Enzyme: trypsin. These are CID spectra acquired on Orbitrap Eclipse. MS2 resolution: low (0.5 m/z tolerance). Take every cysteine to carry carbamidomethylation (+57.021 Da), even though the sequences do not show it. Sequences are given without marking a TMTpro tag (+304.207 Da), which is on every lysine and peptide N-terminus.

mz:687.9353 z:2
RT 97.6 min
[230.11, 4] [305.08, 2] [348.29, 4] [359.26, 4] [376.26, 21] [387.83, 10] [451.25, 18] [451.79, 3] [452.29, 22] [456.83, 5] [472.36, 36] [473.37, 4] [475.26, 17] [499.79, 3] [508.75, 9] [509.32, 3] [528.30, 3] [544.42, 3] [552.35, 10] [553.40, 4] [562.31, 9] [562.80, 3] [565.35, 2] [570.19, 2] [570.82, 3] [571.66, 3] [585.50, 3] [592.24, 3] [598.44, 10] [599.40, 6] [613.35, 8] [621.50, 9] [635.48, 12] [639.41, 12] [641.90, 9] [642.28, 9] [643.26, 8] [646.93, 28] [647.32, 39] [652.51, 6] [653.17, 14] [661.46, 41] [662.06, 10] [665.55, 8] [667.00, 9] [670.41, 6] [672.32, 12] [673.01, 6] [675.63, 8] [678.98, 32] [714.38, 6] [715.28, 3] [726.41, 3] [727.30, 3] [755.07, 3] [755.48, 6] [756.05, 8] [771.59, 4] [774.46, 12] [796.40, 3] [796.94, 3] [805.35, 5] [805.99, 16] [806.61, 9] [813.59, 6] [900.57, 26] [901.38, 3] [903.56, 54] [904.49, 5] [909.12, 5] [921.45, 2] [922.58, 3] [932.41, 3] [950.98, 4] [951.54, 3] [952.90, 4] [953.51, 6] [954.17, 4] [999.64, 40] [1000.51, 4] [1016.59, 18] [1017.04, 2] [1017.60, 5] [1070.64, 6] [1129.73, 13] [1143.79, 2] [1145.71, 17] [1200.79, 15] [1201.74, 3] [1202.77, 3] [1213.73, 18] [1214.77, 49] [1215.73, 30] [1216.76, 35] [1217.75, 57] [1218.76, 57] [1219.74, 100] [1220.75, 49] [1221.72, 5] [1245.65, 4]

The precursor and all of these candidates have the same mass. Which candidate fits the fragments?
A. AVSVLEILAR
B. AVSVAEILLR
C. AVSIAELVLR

A
In terms of matched b and y ions, the counts are 16 for A, 11 for B and 9 for C.

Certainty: 99%
Marked peaks: 359.26 -> y3; 472.36 -> y4; 714.38 -> y6; 813.59 -> y7; 900.57 -> y8; 451.25 -> y8²⁺; 999.64 -> y9; 376.26 -> b1; 475.26 -> b2; 562.31 -> b3; 661.46 -> b4; 774.46 -> b5; 903.56 -> b6; 1016.59 -> b7; 1129.73 -> b8; 1200.79 -> b9; 544.42 -> b3-H2O; 348.29 -> a1; 678.98 -> parent-H2O²⁺; 473.37 -> y4 iso1; 715.28 -> y6 iso1; 901.38 -> y8 iso1; 904.49 -> b6 iso1; 1000.51 -> y9 iso1; 1201.74 -> b9 iso1